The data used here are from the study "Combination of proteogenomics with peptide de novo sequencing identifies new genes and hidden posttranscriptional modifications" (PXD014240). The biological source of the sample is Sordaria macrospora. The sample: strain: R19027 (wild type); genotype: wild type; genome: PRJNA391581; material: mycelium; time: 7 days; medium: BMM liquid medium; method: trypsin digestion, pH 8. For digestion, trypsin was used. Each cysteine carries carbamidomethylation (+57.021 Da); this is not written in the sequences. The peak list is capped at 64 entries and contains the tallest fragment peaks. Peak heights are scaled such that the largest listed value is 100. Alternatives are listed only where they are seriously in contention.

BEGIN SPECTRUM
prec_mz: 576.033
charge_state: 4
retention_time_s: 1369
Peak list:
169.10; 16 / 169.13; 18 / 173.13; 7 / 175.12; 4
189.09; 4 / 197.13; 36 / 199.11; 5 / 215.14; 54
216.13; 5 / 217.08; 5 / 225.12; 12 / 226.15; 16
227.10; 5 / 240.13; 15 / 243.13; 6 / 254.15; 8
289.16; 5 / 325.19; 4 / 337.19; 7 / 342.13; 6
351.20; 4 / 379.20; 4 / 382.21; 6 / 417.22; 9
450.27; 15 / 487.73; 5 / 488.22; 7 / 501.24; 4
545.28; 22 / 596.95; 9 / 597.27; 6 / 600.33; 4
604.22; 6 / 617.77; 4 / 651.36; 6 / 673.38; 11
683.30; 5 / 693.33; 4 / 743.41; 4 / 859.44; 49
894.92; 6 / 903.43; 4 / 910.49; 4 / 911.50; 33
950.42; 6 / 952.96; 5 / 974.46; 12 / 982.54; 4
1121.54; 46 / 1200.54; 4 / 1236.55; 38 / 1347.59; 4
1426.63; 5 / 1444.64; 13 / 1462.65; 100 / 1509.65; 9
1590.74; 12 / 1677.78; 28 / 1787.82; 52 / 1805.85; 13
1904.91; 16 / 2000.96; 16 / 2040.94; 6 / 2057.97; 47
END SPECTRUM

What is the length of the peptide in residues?
20 amino acid residues.

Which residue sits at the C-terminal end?
R, that is, arginine.

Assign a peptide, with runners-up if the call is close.
EIGPVQSKPEN(deam)FDGEKQQNR (0.98)

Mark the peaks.
m/z 169.13: internal PV-CO
m/z 175.12: y1
m/z 197.13: internal PV
m/z 199.11: internal PE-CO
m/z 215.14: a2
m/z 216.13: internal SK
m/z 225.12: b2-H2O
m/z 226.15: internal KP
m/z 227.10: internal PE
m/z 243.13: b2
m/z 254.15: internal GPV
m/z 289.16: y2
m/z 325.19: internal PVQ
m/z 337.19: y5++
m/z 342.13: internal PEN(deam)
m/z 379.20: b4-H2O
m/z 382.21: internal GPVQ
m/z 417.22: y3
m/z 487.73: y8++
m/z 488.22: y12+++
m/z 501.24: y17++++
m/z 545.28: y4
m/z 604.22: internal PEN(deam)FD
m/z 673.38: y5
m/z 683.30: y11++
m/z 859.44: y7
m/z 894.92: y15-NH3++
m/z 903.43: y15++
m/z 952.96: y16++
m/z 974.46: y8
m/z 1121.54: y9
m/z 1236.55: y10
m/z 1347.59: y11-H2O
m/z 1444.64: y12-H2O
m/z 1462.65: y12
m/z 1590.74: y13
m/z 1677.78: y14
m/z 1787.82: y15-H2O
m/z 1805.85: y15
m/z 1904.91: y16
m/z 2040.94: y18-H2O